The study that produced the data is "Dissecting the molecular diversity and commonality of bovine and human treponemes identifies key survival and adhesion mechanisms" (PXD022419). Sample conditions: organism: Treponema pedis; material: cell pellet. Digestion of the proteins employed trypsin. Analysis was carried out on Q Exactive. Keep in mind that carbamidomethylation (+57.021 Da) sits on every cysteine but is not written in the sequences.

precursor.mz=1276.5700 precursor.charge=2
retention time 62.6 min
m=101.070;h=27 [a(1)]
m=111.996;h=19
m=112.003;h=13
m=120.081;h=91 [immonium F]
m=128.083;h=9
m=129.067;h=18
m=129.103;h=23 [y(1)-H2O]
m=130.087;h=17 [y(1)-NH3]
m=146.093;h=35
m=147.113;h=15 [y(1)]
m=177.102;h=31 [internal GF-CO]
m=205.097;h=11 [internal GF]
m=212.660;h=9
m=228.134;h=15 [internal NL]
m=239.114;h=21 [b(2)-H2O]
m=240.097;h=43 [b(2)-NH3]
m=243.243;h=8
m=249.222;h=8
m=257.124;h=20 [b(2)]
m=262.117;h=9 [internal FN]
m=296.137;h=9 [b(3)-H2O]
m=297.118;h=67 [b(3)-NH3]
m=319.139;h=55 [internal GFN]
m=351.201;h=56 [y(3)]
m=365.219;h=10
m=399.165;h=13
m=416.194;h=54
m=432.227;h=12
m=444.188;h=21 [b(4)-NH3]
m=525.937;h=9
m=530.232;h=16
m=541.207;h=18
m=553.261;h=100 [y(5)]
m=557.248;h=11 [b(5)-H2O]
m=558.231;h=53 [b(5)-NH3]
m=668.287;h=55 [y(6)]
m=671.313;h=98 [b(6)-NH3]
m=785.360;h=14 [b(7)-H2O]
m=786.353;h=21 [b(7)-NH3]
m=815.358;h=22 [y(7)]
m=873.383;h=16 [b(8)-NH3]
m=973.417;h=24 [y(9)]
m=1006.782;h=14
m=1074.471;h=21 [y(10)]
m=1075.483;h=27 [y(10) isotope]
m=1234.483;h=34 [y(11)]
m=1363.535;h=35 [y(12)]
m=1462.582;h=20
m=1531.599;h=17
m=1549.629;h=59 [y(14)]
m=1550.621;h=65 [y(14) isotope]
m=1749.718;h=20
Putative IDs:
  QQGFNLDSISVECTGTFDSDGFK | 99%
Chemical formula: C109H162N28O41S | Mass error: +3.2 ppm | Explained intensity: 79% | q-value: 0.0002 | Precursor neutral mass: 2551.125 Da